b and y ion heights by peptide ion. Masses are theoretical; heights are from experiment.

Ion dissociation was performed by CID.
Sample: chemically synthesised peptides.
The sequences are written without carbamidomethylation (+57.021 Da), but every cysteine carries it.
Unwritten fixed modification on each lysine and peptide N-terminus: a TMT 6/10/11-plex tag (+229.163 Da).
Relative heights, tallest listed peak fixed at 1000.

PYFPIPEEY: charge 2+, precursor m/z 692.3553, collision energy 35
311.124/10 y2 | 490.286/30 b2 | 537.219/840 y4 | 637.355/100 b3 |
747.356/90 y6 | 847.492/1000 b5 | 894.424/30 y7 | 1073.587/30 b7 |
1202.630/10 b8

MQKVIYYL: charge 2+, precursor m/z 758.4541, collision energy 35
295.165/10 y2 | 361.211/30 b1 | 458.229/10 y3 | 473.301/310 b4++ |
489.269/20 b2 | 514.323/70 y6++ | 529.843/570 b5++ | 611.375/1000 b6++ |
670.381/30 y5 | 692.907/790 b7++ | 846.527/20 b3 | 945.596/50 b4 |
1027.639/20 y6 | 1058.680/60 b5 | 1155.698/40 y7 | 1221.743/20 b6

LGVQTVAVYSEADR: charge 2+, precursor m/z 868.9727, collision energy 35
290.146/20 y2 | 343.254/350 b1 | 361.183/220 y3 | 400.276/430 b2 |
420.198/20 y7++ | 455.717/150 y8++ | 490.226/20 y4 | 499.344/700 b3 |
577.258/210 y5 | 619.804/20 y11++ | 627.403/580 b4 | 728.450/530 b5 |
740.321/460 y6 | 827.519/800 b6 | 839.389/330 y7 | 898.556/730 b7 |
910.427/750 y8 | 997.624/1000 b8 | 1009.495/380 y9 | 1110.543/570 y10 |
1160.688/450 b9 | 1238.601/830 y11 | 1247.720/110 b10 | 1337.670/220 y12 |
1376.762/240 b11 | 1394.691/950 y13 | 1447.799/100 b12 | 1562.826/870 b13

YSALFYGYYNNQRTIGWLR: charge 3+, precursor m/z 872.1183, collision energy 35
393.234/154 b1 | 474.282/38 y3 | 480.266/192 b2 | 515.301/115 y8++ |
531.304/231 y4 | 551.303/231 b3 | 572.323/77 y9++ | 629.344/77 y10++ |
644.388/192 y5 | 664.387/385 b4 | 710.876/154 y11++ | 745.436/308 y6 |
792.408/192 y12++ | 811.455/577 b5 | 820.918/308 y13++ | 902.450/231 y14++ |
935.460/269 b13++ | 974.518/346 b6 | 975.984/423 y15++ | 985.984/192 b14++ |
1029.595/115 y8 | 1031.540/423 b7 | 1032.526/231 y16++ | 1042.526/269 b15++ |
1068.045/192 y17++ | 1071.036/346 b16++ | 1111.561/961 y18++ | 1164.076/577 b17++ |
1194.603/500 b8 | 1220.618/1000 b18++ | 1357.667/77 b9 | 1471.710/77 b10 |
1583.808/38 y12 | 1585.752/192 b11

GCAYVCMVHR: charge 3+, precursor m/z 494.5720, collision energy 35
156.593/10 y2++ | 175.119/110 y1 | 206.127/10 y3++ | 271.647/60 y4++ |
312.178/210 y2 | 351.662/350 y5++ | 401.197/270 y6++ | 411.246/360 y3 |
447.222/160 b2 | 482.728/200 y7++ | 518.259/680 b3 | 542.287/480 y4 |
654.298/260 b9++ | 681.323/850 b4 | 702.317/1000 y5 | 780.391/370 b5 |
801.386/240 y6 | 940.422/80 b6 | 1071.462/40 b7 | 1170.531/40 b8

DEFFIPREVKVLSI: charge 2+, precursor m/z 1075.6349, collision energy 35
345.197/60 b1 | 474.240/70 b2 | 621.308/70 b3 | 635.408/30 y9++ |
681.866/20 b9++ | 691.950/10 y10++ | 765.484/20 y11++ | 768.377/170 b4 |
788.544/70 y5 | 839.019/290 y12++ | 860.495/490 b10++ | 881.461/210 b5 |
887.613/120 y6 | 903.540/1000 y13++ | 910.030/500 b11++ | 966.572/570 b12++ |
978.513/40 b6 | 1010.088/260 b13++ | 1016.655/70 y7 | 1134.615/20 b7 |
1263.657/60 b8 | 1269.809/260 y9 | 1362.725/40 b9 | 1382.893/70 y10 |
1529.962/20 y11 | 1677.030/50 y12 | 1806.073/40 y13

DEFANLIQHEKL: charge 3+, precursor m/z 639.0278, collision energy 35
345.197/92 b1 | 378.234/585 y4++ | 442.264/77 y5++ | 474.240/92 b2 |
489.360/692 y2 | 498.806/123 y6++ | 555.348/77 y7++ | 612.369/62 y8++ |
618.402/862 y3 | 621.308/215 b3 | 649.341/139 b9++ | 692.345/169 b4 |
713.862/662 b10++ | 721.422/77 y10++ | 755.461/1000 y4 | 785.943/77 y11++ |
806.388/938 b5 | 883.520/508 y5 | 892.491/31 b11++ | 919.472/754 b6 |
996.604/92 y6 | 1032.556/431 b7 | 1160.615/292 b8

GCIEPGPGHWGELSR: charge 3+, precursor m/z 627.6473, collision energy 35
287.192/20 b1 | 375.235/70 y3 | 442.722/110 y7++ | 447.222/90 b2 |
471.233/20 y8++ | 504.278/40 y4 | 519.759/340 y9++ | 548.270/70 y10++ |
560.306/160 b3 | 561.299/290 y5 | 567.782/260 b9++ | 596.797/1000 y11++ |
660.821/60 b10++ | 661.318/120 y12++ | 689.349/960 b4 | 717.860/30 y13++ |
747.378/360 y6 | 753.854/200 b12++ | 786.402/30 b5 | 797.875/10 y14++ |
810.396/30 b13++ | 843.423/180 b6 | 853.912/90 b14++ | 884.437/100 y7 |
941.459/50 y8 | 997.497/80 b8 | 1038.512/60 y9 | 1095.533/40 y10 |
1192.586/60 y11

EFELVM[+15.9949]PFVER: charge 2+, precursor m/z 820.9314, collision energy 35
304.162/40 y2 | 359.213/490 b1 | 403.230/30 y3 | 503.773/10 y8++ |
506.281/280 b2 | 550.298/40 y4 | 635.324/1000 b3 | 647.351/620 y5 |
748.408/830 b4 | 794.387/210 y6 | 847.476/1000 b5 | 893.455/160 y7 |
994.512/540 b6 | 1006.539/330 y8 | 1135.582/120 y9 | 1238.633/50 b8 |
1282.650/250 y10 | 1337.701/80 b9 | 1466.744/200 b10

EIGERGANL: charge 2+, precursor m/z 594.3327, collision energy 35
246.145/20 y2 | 359.213/180 b1 | 407.735/160 b5++ | 436.245/40 b6++ |
471.764/60 b7++ | 472.297/100 b2 | 528.785/210 b8++ | 529.318/1000 b3 |
530.305/170 y5 | 658.361/240 b4 | 659.347/30 y6 | 716.369/160 y7 |
814.462/10 b5 | 829.453/240 y8 | 942.521/10 b7

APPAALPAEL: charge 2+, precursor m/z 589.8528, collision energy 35
261.145/10 y2 | 301.207/30 b1 | 429.234/700 y4 | 542.318/60 y5 |
566.350/30 b4 | 613.356/20 y6 | 637.387/70 b5 | 750.471/1000 b6 |
878.498/40 y9 | 918.561/40 b8

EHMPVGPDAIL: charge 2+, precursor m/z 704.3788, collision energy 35
412.220/10 b5++ | 440.731/10 b6++ | 496.272/100 b2 | 528.303/20 y5 |
546.771/270 b8++ | 582.289/1000 b9++ | 585.324/60 y6 | 627.312/230 b3 |
638.831/560 b10++ | 781.445/150 y8 | 823.433/180 b5 | 880.455/60 b6 |
912.486/20 y9 | 1163.572/10 b9

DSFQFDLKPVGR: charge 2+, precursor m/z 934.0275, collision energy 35
345.197/80 b1 | 428.262/140 y4 | 432.229/40 b2 | 449.805/70 y6++ |
579.298/60 b3 | 580.853/20 y8++ | 644.882/70 y9++ | 707.356/120 b4 |
718.417/20 y10++ | 720.400/140 b8++ | 761.933/520 y11++ | 768.927/20 b9++ |
785.519/80 y5 | 818.461/50 b10++ | 846.972/60 b11++ | 854.425/100 b5 |
898.604/1000 y6 | 969.452/850 b6 | 1013.630/90 y7 | 1082.536/50 b7 |
1160.699/90 y8 | 1288.757/50 y9 | 1435.826/30 y10 | 1439.793/130 b8 |
1522.858/80 y11 | 1635.915/10 b10 | 1692.936/40 b11

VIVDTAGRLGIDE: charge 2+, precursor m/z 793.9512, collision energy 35
329.239/130 b1 | 442.323/140 b2 | 521.316/80 b8++ | 541.391/80 b3 |
546.277/10 y5 | 577.858/20 b9++ | 606.369/50 b10++ | 656.418/520 b4 |
662.911/80 b11++ | 702.378/20 y6 | 720.425/1000 b12++ | 757.466/50 b5 |
759.400/40 y7 | 828.503/40 b6 | 830.437/50 y8 | 885.524/30 b7 |
931.484/520 y9 | 1041.625/30 b8 | 1046.511/120 y10 | 1145.580/160 y11 |
1258.664/240 y12